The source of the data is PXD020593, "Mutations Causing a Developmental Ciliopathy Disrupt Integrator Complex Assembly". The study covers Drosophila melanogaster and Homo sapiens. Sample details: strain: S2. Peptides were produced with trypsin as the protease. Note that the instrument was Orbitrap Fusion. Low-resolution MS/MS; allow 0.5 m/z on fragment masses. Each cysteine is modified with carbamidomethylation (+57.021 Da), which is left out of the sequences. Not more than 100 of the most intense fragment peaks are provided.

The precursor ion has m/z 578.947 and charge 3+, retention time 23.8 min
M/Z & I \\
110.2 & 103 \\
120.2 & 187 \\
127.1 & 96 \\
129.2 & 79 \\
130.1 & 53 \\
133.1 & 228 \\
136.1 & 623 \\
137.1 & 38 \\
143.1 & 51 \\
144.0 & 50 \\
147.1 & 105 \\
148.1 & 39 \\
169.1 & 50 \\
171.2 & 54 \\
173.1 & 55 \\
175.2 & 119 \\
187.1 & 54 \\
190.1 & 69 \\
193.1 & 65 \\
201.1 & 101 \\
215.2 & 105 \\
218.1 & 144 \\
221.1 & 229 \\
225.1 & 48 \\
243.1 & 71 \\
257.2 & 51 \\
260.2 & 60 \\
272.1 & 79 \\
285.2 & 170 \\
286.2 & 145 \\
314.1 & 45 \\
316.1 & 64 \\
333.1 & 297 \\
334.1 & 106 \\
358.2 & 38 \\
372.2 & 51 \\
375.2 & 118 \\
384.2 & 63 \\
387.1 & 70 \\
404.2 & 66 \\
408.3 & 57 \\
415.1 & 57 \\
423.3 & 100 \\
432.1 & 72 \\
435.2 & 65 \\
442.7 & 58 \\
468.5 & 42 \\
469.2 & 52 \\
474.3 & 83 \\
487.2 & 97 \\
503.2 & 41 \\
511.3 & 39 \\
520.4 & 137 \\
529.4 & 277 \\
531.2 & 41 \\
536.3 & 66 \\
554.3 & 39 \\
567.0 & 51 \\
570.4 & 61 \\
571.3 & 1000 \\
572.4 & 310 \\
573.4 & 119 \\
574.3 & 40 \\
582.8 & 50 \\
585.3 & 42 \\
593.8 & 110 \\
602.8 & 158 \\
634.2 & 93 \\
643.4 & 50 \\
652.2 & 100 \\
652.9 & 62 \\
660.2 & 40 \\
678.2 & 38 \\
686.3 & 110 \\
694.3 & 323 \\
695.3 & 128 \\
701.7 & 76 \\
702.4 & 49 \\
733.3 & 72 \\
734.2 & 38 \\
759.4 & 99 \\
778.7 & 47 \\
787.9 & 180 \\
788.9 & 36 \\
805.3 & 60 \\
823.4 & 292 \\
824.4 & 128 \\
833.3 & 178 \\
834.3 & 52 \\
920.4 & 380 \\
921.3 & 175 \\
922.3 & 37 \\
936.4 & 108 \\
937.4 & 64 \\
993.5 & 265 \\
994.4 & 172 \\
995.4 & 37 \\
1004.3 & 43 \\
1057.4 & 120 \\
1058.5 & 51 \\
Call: CGDVVFHSFDPVTVR
Confidence: confident
PTMs: only the fixed ones; Elemental formula: C77H115N21O23S; Share of listed intensity explained: 43%; Cleavages seen: 13 of 14; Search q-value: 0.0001; Precursor neutral mass: 1733.819 Da
What each peak is: 571.3 (y5), 920.4 (y8), 572.4 (y5 13C), 333.1 (b3), 529.4 (y9++), 133.1 (a1), 120.2 (imm(F)), 787.9 (y14++), 833.3 (y7), 921.3 (y8 13C), 602.8 (y10++), 218.1 (b2), 1057.4 (y9), 175.2 (y1), 375.2 (y3), 593.8 (y10-H2O++), 686.3 (y6), 110.2 (imm(H)), 652.2 (y11++), 759.4 (y13++), 474.3 (y4), 432.1 (b4), 190.1 (a2), 834.3 (y7 13C), 1058.5 (y9 13C), 582.8 (b10++), 531.2 (b5), 678.2 (b6)